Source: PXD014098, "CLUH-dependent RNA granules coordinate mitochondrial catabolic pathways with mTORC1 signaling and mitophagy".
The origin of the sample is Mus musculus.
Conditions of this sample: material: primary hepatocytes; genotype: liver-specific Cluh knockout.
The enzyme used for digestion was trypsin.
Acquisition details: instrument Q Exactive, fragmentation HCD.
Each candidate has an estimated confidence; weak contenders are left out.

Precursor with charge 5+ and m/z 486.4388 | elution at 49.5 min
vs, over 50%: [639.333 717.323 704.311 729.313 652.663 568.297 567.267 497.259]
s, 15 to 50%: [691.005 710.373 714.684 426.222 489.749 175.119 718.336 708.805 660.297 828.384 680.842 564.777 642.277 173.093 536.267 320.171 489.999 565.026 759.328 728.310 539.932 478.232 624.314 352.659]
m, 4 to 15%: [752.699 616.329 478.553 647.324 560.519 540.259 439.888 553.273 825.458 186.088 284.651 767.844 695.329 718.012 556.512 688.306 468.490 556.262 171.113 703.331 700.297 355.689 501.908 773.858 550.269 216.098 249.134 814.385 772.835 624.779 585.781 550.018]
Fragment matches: 639.33 (y6) | 652.66 (y18+++) | 568.30 (y5) | 497.26 (y4) | 691.01 (y19+++) | 710.37 (y7) | 714.68 (y20+++) | 426.22 (y3) | 175.12 (y1) | 173.09 (b2) | 320.17 (y6++) | 752.70 (y21+++) | 284.65 (y5++) | 355.69 (y7++) | 249.13 (y4++)
Peptide: ATNADYRGSGFDRGHLAAAANHR, probability 0.90
Monoisotopic mass: 2427.1540 Da | Precursor error: +1.5 ppm | Bonds covered: 10 of 22 | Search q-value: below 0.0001 | Organism: Mus musculus | Precursor neutral mass: 2427.158 Da